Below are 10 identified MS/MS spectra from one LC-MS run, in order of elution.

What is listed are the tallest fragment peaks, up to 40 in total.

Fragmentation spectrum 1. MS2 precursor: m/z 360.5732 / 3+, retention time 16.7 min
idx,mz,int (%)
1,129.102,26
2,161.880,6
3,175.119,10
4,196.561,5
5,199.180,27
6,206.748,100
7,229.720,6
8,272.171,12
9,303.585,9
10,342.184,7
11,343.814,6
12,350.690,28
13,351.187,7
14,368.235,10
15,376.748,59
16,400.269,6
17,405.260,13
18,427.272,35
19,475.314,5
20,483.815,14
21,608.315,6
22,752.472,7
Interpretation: ILTPVKRPR
Certainty: 0.99
Fragment assignments: [(175.119, "y1"), (199.180, "a2"), (272.171, "y2"), (368.235, "y6-NH3^2+"), (376.748, "y6^2+"), (427.272, "y7^2+"), (483.815, "y8^2+")]

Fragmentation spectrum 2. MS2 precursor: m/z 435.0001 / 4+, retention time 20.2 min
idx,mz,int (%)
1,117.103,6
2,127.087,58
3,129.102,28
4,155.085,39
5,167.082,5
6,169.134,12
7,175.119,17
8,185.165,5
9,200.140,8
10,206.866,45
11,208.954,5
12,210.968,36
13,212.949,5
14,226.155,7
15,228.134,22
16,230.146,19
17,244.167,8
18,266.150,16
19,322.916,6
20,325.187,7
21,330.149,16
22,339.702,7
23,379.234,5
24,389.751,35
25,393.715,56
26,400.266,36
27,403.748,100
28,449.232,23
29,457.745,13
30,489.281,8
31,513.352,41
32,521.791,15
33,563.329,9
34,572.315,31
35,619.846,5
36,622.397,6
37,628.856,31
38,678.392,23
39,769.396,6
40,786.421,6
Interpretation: GPVQVLTKQPTEGRAR
Certainty: 0.99
Fragment assignments: [(127.087, "a2"), (175.119, "y1"), (200.140, "internal VQ-CO"), (226.155, "a3"), (228.134, "internal VQ"), (230.146, "y4^2+"), (325.187, "internal PVQ"), (393.715, "y7^2+"), (449.232, "y8-NH3^2+"), (457.745, "y8^2+"), (521.791, "y9^2+"), (572.315, "y10^2+"), (619.846, "y11-H2O^2+"), (628.856, "y11^2+"), (678.392, "y12^2+"), (769.396, "y7-NH3"), (786.421, "y7")]

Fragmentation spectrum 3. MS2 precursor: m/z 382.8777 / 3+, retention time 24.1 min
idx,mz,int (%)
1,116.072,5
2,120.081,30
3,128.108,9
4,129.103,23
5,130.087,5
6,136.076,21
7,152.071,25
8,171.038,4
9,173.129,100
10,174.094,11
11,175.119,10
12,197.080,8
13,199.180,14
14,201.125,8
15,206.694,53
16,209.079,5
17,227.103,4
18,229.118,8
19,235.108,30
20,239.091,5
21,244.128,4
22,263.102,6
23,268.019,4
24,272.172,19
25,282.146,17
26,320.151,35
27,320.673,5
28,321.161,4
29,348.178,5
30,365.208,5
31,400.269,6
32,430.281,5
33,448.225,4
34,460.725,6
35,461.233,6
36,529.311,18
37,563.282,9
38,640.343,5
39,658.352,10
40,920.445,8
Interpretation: IIDFEEKPR
Certainty: 0.99
Fragment assignments: [(120.081, "imm. F"), (175.119, "y1"), (199.180, "a2"), (272.172, "y2"), (320.673, "y5-H2O^2+"), (321.161, "y5-NH3^2+"), (400.269, "y3"), (460.725, "y7^2+"), (529.311, "y4"), (640.343, "y5-H2O"), (658.352, "y5"), (920.445, "y7")]

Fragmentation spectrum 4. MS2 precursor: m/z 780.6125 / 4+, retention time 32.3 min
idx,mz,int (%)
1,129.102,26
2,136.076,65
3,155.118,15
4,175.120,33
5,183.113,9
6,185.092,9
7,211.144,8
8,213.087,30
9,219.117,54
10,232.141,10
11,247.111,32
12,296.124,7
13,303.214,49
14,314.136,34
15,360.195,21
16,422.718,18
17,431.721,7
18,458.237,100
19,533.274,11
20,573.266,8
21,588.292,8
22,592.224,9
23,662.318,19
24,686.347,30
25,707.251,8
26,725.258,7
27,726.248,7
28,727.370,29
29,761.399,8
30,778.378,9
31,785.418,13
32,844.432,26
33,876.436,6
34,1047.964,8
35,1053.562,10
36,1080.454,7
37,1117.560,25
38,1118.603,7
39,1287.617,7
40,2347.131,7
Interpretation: KM(ox)SAVEVTVPDTYDDDGYPIEGGVM(ox)DKR
Certainty: 0.90
Fragment assignments: [(136.076, "imm. Y"), (175.120, "y1"), (296.124, "internal PDT-H2O"), (303.214, "y2"), (314.136, "internal PDT"), (422.718, "b8-H2O^2+"), (431.721, "b8^2+"), (533.274, "b5"), (592.224, "internal PDTYD"), (662.318, "b6"), (707.251, "internal PDTYDD"), (761.399, "b7"), (778.378, "y7"), (844.432, "b8-H2O"), (1053.562, "y10-CH4SO"), (1117.560, "y10")]

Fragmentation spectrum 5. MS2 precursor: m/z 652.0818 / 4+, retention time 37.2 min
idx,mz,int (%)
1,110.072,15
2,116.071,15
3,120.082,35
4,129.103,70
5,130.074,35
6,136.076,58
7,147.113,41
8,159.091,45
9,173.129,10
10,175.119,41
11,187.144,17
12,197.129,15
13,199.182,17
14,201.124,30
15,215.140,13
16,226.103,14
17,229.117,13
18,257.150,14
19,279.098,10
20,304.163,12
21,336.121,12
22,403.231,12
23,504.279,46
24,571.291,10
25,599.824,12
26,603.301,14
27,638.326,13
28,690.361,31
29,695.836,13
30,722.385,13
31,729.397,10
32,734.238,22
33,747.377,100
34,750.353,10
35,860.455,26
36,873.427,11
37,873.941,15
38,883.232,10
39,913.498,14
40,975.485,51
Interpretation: RIM(ox)DSNKETLANQLDIGWTVER
Certainty: 0.90
Fragment assignments: [(159.091, "imm. W"), (173.129, "internal TV-CO"), (175.119, "y1"), (187.144, "internal TL-CO"), (197.129, "internal TL-H2O"), (201.124, "internal TV"), (215.140, "internal TL"), (229.117, "internal LD"), (304.163, "y2"), (403.231, "y3"), (504.279, "y4"), (599.824, "y10-H2O^2+"), (638.326, "b11^2+"), (690.361, "y5"), (747.377, "y6"), (750.353, "b13-H2O^2+"), (860.455, "y7"), (873.427, "b15^2+"), (975.485, "y8")]

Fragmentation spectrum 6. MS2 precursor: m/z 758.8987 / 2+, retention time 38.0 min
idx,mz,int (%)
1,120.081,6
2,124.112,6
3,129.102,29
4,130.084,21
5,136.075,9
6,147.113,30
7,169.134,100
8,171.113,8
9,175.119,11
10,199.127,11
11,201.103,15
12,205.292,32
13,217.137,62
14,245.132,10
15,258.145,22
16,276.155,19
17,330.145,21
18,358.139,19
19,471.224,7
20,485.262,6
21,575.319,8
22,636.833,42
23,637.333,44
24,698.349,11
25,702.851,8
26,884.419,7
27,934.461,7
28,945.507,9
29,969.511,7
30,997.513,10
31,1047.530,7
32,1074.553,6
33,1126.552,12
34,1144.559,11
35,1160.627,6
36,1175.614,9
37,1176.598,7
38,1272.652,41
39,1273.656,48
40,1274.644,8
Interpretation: LMPTEVRDWLEK
Certainty: 0.99
Fragment assignments: [(129.102, "y1-H2O"), (130.084, "y1-NH3"), (147.113, "y1"), (217.137, "a2"), (245.132, "b2"), (258.145, "y2-H2O"), (276.155, "y2"), (575.319, "y4"), (636.833, "y10^2+"), (637.333, "y10^2+ isotope"), (698.349, "internal PTEVRD"), (945.507, "y7"), (1074.553, "y8"), (1175.614, "y9"), (1272.652, "y10"), (1273.656, "y10 isotope")]

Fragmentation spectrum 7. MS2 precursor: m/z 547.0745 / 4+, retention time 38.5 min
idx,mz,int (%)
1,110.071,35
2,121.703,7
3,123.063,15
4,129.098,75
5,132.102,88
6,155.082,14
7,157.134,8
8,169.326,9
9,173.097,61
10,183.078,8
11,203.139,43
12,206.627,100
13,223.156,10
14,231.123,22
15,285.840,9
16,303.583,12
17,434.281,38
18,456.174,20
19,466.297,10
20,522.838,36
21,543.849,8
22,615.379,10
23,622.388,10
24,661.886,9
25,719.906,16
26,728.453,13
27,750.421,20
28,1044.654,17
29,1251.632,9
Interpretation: KHISRPLVLPGGEDKILEAL
Certainty: 0.90
Fragment assignments: [(110.071, "imm. H"), (132.102, "y1"), (203.139, "y2"), (456.174, "internal PGGED"), (466.297, "b8^2+"), (522.838, "b9^2+"), (750.421, "b14^2+")]

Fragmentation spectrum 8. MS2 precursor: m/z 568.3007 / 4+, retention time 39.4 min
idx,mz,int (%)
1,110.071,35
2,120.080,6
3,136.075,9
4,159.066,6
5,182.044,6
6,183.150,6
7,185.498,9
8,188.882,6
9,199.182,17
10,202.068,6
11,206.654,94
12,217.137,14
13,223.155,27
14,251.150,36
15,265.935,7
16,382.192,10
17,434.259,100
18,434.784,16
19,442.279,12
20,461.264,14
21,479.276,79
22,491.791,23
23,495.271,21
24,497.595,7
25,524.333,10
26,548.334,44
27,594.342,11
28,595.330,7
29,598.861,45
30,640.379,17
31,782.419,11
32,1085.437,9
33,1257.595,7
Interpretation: HIMLVADM(ox)M(ox)TLDGIVRPIGR
Certainty: 0.90
Fragment assignments: [(110.071, "imm. H"), (223.155, "a2"), (251.150, "b2"), (382.192, "b3"), (442.279, "y4"), (491.791, "y9^2+"), (495.271, "b4"), (497.595, "y13^3+"), (548.334, "y10^2+"), (594.342, "b5"), (598.861, "y11^2+")]

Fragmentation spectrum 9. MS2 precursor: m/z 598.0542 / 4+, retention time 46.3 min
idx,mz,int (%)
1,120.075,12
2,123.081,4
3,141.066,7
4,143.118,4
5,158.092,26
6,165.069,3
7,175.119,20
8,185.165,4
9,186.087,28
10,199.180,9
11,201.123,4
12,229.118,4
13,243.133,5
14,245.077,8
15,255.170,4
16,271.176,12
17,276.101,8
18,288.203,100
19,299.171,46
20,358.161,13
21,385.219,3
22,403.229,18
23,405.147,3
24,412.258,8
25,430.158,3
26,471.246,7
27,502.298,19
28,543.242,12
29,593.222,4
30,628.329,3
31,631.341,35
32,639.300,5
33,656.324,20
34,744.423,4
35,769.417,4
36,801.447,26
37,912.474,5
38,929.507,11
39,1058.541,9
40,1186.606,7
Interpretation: NAIIDEIVSTM(ox)QEQGLEVDIR
Certainty: 0.99
Fragment assignments: [(158.092, "a2"), (175.119, "y1"), (186.087, "b2"), (201.123, "internal ID-CO"), (229.118, "internal ID"), (243.133, "internal EI"), (245.077, "internal DE"), (271.176, "a3"), (276.101, "internal M(ox)Q"), (288.203, "y2"), (299.171, "b3"), (358.161, "internal IDE"), (385.219, "y3-H2O"), (403.229, "y3"), (405.147, "internal M(ox)QE"), (412.258, "b4"), (471.246, "internal IIDE"), (502.298, "y4"), (628.329, "a6"), (631.341, "y5"), (639.300, "b6-NH3"), (656.324, "b6"), (744.423, "y6"), (801.447, "y7"), (912.474, "y8-NH3"), (929.507, "y8"), (1058.541, "y9"), (1186.606, "y10")]

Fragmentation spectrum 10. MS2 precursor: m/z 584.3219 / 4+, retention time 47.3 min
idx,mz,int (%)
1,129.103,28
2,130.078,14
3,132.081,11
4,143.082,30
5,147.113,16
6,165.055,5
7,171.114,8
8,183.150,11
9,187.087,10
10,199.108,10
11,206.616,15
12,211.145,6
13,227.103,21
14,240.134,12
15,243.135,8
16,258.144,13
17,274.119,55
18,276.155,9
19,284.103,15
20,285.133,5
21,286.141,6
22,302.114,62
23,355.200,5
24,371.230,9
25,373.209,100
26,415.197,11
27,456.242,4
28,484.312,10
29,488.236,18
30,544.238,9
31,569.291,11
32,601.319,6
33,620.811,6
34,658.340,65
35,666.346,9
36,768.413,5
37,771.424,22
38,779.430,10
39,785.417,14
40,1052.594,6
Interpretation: DWLEKIPDKDLPLLGLDPEK
Certainty: 0.99
Fragment assignments: [(129.103, "y1-H2O"), (147.113, "y1"), (171.114, "internal LG"), (183.150, "internal IP-CO"), (199.108, "internal PE-CO"), (211.145, "internal IP"), (227.103, "internal PE"), (243.135, "internal LE"), (258.144, "y2-H2O"), (274.119, "a2"), (276.155, "y2"), (284.103, "b2-H2O"), (286.141, "internal GLD"), (302.114, "b2"), (355.200, "y3-H2O"), (371.230, "internal LEK"), (373.209, "y3"), (415.197, "b3"), (484.312, "internal LEKI"), (488.236, "y4"), (544.238, "b4"), (569.291, "internal PDKDL"), (601.319, "y5"), (620.811, "b10^2+"), (658.340, "y6"), (666.346, "internal PDKDLP"), (771.424, "y7"), (785.417, "b6")]

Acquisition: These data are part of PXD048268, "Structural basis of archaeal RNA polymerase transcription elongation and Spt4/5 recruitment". This sample is of Pyrococcus furiosus origin. His-tag pulldown on MagneHis beads from lysed cells, acetone precipitation, SDS-PAGE with 23 gel slices, in-gel trypsin digestion, C18 nanoLC, Q Exactive HF DDA Top30; Mascot-merged results per lane. Sample conditions: material: His-tag affinity eluate from cell lysate; genotype: His-tagged rpoD (RNA polymerase subunit D); treatment: pulldown bait: His-tagged RNA polymerase; time: 12 hours growth; medium: half-strength SME with yeast extract, peptone, pyruvate; setting: 95 °C, anaerobic. The proteins had been digested by trypsin. Source instrument: Q Exactive HF.